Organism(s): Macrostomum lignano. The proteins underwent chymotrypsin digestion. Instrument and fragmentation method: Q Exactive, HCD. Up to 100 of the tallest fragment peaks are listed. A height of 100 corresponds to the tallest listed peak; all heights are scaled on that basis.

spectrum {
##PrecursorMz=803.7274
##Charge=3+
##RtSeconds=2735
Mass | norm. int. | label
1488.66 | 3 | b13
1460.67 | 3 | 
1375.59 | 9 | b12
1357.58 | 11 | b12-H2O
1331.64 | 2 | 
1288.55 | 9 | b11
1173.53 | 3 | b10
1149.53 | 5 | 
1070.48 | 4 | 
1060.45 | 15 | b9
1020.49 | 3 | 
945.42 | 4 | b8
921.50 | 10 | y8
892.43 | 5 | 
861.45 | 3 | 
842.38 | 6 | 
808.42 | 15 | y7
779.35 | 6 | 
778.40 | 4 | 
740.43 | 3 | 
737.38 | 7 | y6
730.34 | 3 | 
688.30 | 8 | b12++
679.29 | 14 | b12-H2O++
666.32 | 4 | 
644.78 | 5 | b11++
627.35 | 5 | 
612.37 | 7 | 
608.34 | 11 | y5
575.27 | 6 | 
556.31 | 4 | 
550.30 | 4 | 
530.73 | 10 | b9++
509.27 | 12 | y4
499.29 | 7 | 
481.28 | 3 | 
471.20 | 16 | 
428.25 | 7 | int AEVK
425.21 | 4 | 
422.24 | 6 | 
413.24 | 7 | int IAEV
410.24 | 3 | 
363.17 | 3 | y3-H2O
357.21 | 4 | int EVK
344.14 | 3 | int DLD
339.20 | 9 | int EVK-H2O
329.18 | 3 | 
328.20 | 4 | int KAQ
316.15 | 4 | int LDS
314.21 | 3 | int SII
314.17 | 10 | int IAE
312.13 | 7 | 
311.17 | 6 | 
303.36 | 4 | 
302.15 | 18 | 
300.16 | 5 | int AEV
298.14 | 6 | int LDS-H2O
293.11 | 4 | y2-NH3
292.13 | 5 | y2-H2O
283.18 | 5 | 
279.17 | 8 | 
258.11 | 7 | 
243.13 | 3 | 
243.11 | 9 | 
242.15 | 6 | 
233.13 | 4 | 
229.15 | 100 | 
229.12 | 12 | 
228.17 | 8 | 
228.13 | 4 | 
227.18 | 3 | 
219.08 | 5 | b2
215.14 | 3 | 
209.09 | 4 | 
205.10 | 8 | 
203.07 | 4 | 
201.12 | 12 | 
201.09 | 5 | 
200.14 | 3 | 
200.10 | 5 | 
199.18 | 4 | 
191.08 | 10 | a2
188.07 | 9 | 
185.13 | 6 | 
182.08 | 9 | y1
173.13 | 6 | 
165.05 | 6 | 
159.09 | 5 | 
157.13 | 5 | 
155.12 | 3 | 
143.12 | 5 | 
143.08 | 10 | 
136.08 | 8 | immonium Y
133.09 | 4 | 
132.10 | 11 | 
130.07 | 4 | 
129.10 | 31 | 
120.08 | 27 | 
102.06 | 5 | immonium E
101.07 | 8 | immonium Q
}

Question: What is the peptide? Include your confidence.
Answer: {"SMDNNRNLDLDSIIAEVKAQY": "very high, 99%"}

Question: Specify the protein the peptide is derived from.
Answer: Keratin, type II cytoskeletal 5 (KRT5, P13647, Homo sapiens), residues 326 to 346; the same sequence is also encoded elsewhere (other genes: 2).